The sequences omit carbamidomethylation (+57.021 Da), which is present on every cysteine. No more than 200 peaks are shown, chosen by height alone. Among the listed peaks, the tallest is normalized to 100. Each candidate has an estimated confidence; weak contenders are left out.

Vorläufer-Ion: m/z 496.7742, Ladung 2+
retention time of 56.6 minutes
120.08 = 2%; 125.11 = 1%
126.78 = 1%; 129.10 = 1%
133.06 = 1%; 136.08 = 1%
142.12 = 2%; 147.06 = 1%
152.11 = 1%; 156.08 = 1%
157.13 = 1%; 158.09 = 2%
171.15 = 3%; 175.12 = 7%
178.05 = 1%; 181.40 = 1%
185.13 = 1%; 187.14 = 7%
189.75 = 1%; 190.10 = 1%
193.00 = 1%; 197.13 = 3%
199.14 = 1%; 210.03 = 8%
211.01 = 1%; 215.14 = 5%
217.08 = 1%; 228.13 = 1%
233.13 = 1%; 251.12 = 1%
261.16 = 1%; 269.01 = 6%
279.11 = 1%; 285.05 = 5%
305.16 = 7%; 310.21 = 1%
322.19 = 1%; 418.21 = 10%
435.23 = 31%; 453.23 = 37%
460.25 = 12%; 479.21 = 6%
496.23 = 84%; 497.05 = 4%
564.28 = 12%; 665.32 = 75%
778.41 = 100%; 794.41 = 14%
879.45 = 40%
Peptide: LTLTEPYR (confidence 99%)
Calculated mass: 991.5338 Da
Precursor mass error: +0.0 ppm
Explained intensity: 59%
Bond coverage: 6 of 7
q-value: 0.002
Protein match: Adipocyte enhancer-binding protein 1 (AEBP1, Q8IUX7)
Residues: 824-831
Organism: Homo sapiens
Termini: one end was not made by the enzyme
Annotation:
136.08,Imm-Y
158.09,y1-NH3+
175.12,y1+
187.14,a2+
197.13,b2-H2O+
215.14,b2+
310.21,b3-H2O+
418.21,y3-NH3+
435.23,y3+
564.28,y4+
665.32,y5+
778.41,y6+
879.45,y7+

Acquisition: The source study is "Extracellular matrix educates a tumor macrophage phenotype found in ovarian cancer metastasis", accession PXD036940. The sample derives from Homo sapiens. Sample details: clinical group: ovarian cancer metastasis; extract: ECM enrichment, urea solubilization, trypsin digest. The digesting enzyme was trypsin. Instrument for these spectra: Q Exactive.